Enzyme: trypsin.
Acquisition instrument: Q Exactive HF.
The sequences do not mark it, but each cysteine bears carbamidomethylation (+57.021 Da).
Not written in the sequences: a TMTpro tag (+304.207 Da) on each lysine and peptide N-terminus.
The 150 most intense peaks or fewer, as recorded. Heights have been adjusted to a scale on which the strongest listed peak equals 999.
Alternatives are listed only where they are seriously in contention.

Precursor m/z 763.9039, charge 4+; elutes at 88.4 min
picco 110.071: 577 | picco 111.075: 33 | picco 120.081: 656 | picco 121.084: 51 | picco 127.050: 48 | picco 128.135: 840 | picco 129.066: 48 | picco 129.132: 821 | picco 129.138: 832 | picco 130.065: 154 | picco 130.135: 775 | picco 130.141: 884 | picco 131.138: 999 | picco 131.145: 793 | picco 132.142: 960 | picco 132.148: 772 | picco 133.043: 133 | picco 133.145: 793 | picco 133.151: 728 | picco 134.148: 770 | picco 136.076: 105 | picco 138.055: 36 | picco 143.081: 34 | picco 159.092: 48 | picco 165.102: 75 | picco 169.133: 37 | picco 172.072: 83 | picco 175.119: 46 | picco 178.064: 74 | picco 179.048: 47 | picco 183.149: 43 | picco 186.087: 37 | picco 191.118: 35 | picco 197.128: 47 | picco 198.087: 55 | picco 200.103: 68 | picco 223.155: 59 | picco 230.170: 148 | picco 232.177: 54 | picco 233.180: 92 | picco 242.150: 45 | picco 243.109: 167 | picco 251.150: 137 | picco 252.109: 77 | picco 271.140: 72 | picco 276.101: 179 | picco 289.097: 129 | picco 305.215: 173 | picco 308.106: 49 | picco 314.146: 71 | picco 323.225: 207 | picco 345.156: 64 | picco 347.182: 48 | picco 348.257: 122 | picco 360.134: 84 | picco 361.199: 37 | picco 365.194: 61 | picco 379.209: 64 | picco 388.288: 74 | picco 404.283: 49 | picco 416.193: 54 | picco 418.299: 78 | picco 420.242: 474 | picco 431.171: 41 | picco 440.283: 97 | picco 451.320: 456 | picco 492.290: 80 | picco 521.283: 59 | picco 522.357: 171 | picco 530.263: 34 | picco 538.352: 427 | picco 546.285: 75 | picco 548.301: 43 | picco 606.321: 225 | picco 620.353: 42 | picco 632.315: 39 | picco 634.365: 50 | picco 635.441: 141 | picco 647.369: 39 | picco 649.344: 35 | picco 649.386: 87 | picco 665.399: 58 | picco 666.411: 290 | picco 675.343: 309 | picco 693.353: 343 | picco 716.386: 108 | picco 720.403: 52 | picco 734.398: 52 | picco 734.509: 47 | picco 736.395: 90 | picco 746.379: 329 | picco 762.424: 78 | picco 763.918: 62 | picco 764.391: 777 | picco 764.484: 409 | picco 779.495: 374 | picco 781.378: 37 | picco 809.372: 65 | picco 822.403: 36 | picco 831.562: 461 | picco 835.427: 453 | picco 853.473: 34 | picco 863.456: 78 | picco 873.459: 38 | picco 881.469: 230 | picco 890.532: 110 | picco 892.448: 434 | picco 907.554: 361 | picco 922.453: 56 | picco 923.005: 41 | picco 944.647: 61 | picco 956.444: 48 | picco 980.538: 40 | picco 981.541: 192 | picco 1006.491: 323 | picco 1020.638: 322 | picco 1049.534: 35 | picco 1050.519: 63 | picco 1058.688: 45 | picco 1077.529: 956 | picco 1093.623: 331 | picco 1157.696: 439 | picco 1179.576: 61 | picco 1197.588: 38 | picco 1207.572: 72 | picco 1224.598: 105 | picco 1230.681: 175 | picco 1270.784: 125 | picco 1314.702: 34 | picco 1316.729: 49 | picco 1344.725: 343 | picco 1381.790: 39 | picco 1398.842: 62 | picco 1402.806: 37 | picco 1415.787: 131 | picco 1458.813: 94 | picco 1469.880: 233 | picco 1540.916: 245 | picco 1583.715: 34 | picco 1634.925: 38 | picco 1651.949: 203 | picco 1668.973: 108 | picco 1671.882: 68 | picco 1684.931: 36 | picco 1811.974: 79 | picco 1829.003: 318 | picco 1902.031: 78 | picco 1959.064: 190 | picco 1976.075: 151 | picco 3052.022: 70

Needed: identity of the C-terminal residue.
It is lysine (K).

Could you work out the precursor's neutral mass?
That works out to 3051.586 Da: (m/z − 1.00728) × 4.

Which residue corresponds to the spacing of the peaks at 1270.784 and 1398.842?
They sit 128.058 apart, and that matches glutamine (Q) (residue mass 128.059).

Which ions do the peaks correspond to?
- y1, 451.320
- y2, 538.352
- y3, 666.411
- y4, 779.495
- y5, 907.554
- y6, 1020.638
- y7, 1157.696
- y8, 1270.784
- y9, 1398.842
- y10, 1469.880
- y11, 1540.916
- y12, 1668.973
- y13, 1829.003
- y14, 1976.075
- b1, 420.242
- b2, 606.321
- b3, 693.353
- b5, 835.427
- b6, 892.448
- b7, 1006.491
- b8, 1077.529
- b9, 1224.598
- b12, 1583.715
- y3-NH3, 649.386
- y5-NH3, 890.532
- y12-NH3, 1651.949
- y13-NH3, 1811.974
- b3-H2O, 675.343
- b4-H2O, 746.379
- b9-NH3, 1207.572
- a8, 1049.534
- internal-AG, 129.066
- internal-AA, 143.081
- internal-GN, 172.072
- internal-NA, 186.087
- internal-QA, 200.103
- internal-LH-CO, 223.155
- internal-QL, 242.150
- internal-AGN, 243.109
- internal-LH, 251.150
- internal-QAA, 271.140
- internal-CQ, 289.097
- internal-FC, 308.106
- internal-AAGN, 314.146
- internal-WSA, 345.156
- internal-CQA, 360.134
- internal-QLH, 379.209
- internal-WSAA, 416.193
- internal-CQAA, 431.171
- internal-QLHL, 492.290
- Imm-H, 110.071
- Imm-F, 120.081
- Imm-C(cam), 133.043
- Imm-W, 159.092
- cleaved tag, 305.215
- reporter, 128.135
- reporter, 129.132
- reporter, 129.138
- reporter, 130.135
- reporter, 130.141
- reporter, 131.138
- reporter, 131.145
- reporter, 132.142
- reporter, 132.148
- reporter, 133.145
- reporter, 133.151
- reporter, 134.148
- Imm-H M+1, 111.075
- Imm-F M+1, 121.084

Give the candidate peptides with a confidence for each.
N(+0.98)WSAAGNAFCQAAQLHLQLQSK
Estimated confidence: 99%

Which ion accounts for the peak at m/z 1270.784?
m/z 1270.784 is labelled y8, which refers to the last 8 residues (LHLQLQSK), charge 1+.